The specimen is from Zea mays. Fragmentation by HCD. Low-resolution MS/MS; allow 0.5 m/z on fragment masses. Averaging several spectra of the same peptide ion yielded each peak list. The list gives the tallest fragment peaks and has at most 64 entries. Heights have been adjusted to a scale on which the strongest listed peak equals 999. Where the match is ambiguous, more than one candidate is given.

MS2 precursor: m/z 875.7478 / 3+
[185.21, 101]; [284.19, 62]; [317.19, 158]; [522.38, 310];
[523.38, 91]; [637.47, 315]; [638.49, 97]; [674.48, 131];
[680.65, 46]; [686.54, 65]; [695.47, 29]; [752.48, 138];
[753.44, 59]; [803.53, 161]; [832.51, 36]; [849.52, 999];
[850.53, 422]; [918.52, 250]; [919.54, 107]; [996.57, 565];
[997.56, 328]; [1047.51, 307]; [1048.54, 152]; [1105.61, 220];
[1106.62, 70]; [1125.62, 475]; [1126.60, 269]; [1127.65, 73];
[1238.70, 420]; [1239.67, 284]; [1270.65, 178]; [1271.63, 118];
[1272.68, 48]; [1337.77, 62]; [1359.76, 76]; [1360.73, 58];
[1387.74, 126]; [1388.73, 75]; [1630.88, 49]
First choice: C[+57.0215]RPLFEDEGPSVLEFPDDFSIR (confidence 0.99)
PTMs: carbamidomethylation on C1; Formula: C117H173N29O38S; Theoretical neutral mass: 2624.2217 Da; Intensity explained: 89%
Assigned peaks: y4+ = 522.38; y5+ = 637.47; y6+ = 752.48; y7+ = 849.52; y8+ = 996.57; y9+ = 1125.62; y10+ = 1238.70; y11+ = 1337.77; b2+ = 317.19; b5+ = 674.48; b6+ = 803.53; b7+ = 918.52; b8+ = 1047.51; b12+ = 1387.74; y7-NH3+ = 832.51; b11-H2O+ = 1270.65; a12+ = 1359.76; y4+ 13C = 523.38; y5+ 13C = 638.49; y6+ 13C = 753.44; y7+ 13C = 850.53; b7+ 13C = 919.54; y8+ 13C = 997.56; b8+ 13C = 1048.54; y9+ 13C = 1126.60; y10+ 13C = 1239.67; b11-H2O+ 13C = 1271.63; b12+ 13C = 1388.73